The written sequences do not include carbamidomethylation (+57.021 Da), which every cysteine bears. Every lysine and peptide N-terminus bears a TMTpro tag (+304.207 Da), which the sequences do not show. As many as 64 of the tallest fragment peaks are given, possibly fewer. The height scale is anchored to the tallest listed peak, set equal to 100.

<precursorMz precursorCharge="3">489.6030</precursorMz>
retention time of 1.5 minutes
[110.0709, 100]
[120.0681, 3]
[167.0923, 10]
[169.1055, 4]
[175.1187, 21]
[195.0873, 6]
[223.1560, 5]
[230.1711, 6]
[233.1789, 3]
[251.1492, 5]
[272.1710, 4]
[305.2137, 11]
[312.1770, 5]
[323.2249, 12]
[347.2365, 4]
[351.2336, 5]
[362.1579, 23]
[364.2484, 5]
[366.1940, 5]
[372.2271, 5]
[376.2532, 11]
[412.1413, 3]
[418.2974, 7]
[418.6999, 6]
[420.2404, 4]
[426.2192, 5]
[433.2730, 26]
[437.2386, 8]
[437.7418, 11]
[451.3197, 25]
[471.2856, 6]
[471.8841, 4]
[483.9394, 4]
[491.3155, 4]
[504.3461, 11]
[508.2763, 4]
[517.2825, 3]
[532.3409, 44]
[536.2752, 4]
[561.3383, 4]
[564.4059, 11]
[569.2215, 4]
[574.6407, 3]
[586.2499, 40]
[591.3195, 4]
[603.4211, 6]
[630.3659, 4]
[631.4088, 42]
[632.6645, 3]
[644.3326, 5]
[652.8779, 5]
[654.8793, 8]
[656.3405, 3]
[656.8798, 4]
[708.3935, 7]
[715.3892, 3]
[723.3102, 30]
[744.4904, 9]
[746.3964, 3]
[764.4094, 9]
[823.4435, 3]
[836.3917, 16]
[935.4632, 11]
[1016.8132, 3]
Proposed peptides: {"AGVVIHCNHR": "99%"}
PTMs: only the fixed ones | Formula: C56[13C]7H104N20[15N]2O16S | Monoisotopic mass: 1465.7897 Da | Bonds covered: 9 of 9 | Protein match: Polyprenal reductase (SRD5A3, Q9H8P0) | Position in protein: 232-241 | Protein's organism: Homo sapiens | Neutral mass: 1465.787 Da | Order not fixed by the main ion series: none
Peak annotations: imm(H) = 110.0709 | y1 = 175.1187 | int(IH-CO) = 223.1560 | int(IH) = 251.1492 | whole tag = 305.2137 | y2 = 312.1770 | y5 2+ = 362.1579 | b1 = 376.2532 | int(HCN) = 412.1413 | y6 2+ = 418.6999 | y3 = 426.2192 | b2 = 433.2730 | a3 = 504.3461 | b3 = 532.3409 | y4-NH3 = 569.2215 | y4 = 586.2499 | b4 = 631.4088 | y5 = 723.3102 | b5 = 744.4904 | y6 = 836.3917 | y7 = 935.4632

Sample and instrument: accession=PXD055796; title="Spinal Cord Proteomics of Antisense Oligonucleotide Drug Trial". The biological source of the sample is Homo sapiens. Experimental condition: run type: fraction series; material: spinal cord tissue; extract: high-pH reversed-phase peptide fraction; fraction: 86. The proteins underwent trypsin digestion. Spectra were acquired by HCD fragmentation; the instrument was Orbitrap Astral.